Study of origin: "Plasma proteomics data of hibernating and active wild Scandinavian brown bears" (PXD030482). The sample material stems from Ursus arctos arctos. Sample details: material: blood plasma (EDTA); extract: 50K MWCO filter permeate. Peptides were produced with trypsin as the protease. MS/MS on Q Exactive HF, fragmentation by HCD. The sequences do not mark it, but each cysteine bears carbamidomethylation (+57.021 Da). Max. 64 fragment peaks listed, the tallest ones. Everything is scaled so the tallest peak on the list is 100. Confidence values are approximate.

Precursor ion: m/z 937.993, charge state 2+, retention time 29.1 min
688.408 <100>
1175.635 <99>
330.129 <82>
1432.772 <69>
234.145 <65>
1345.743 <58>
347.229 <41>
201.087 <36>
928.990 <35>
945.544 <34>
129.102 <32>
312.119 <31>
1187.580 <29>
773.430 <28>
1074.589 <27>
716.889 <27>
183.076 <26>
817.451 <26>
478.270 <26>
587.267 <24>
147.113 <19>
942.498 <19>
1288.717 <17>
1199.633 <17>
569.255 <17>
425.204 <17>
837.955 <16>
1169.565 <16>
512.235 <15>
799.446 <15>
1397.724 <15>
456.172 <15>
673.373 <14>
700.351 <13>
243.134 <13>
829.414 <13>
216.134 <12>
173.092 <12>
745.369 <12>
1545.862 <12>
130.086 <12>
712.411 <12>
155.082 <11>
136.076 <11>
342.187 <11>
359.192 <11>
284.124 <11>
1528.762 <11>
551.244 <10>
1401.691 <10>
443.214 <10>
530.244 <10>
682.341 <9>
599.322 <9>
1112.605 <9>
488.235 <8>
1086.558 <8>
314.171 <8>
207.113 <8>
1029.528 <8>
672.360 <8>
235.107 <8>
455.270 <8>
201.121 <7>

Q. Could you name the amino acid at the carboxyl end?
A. Lysine (K)

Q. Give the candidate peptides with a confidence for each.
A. EAELSGITEKEPLMLSK
Estimated confidence: near certain, 99%

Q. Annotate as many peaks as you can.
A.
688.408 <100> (y6)
1175.635 <99> (y10)
330.129 <82> (b3)
1432.772 <69> (y13)
234.145 <65> (y2)
1345.743 <58> (y12)
347.229 <41> (y3)
201.087 <36> (b2)
928.990 <35> (prec-H2O++)
945.544 <34> (y8)
129.102 <32> (y1-H2O)
312.119 <31> (b3-H2O)
1187.580 <29> (b11)
773.430 <28> (y14++)
1074.589 <27> (y9)
716.889 <27> (y13++)
183.076 <26> (b2-H2O)
817.451 <26> (y7)
478.270 <26> (y4)
587.267 <24> (b6)
147.113 <19> (y1)
942.498 <19> (none)
1288.717 <17> (y11)
1199.633 <17> (none)
569.255 <17> (b6-H2O)
425.204 <17> (b4-H2O)
837.955 <16> (y15++)
1169.565 <16> (b11-H2O)
512.235 <15> (b5-H2O)
799.446 <15> (y7-H2O)
1397.724 <15> (b13)
456.172 <15> (none)
673.373 <14> (y12++)
700.351 <13> (b7)
243.134 <13> (EL internal)
829.414 <13> (none)
216.134 <12> (y2-H2O)
173.092 <12> (a2)
745.369 <12> (none)
1545.862 <12> (y14)
130.086 <12> (y1-NH3)
712.411 <12> (none)
155.082 <11> (none)
136.076 <11> (none)
342.187 <11> (PLM internal)
359.192 <11> (TEK internal)
284.124 <11> (none)
1528.762 <11> (b14)
551.244 <10> (none)
1401.691 <10> (none)
443.214 <10> (b4)
530.244 <10> (b5)
682.341 <9> (b7-H2O)
599.322 <9> (none)
1112.605 <9> (none)
488.235 <8> (TEKE internal)
1086.558 <8> (none)
314.171 <8> (AEL internal)
207.113 <8> (none)
1029.528 <8> (none)
672.360 <8> (a7)
235.107 <8> (none)
455.270 <8> (PLML internal)
201.121 <7> (none)

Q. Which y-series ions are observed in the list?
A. y1, y2, y3, y4, y6, y7, y8, y9, y10, y11, y12, y13, y14 and y15.

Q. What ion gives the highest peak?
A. The ion at m/z 688.408 is y6, corresponding to the last 6 residues (PLMLSK), charge 1+.

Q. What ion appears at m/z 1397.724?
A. Identity of m/z 1397.724: b13 - the first 13 residues (EAELSGITEKEPL), charge 1+.

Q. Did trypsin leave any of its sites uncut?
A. Yes: after K10 (1 in all).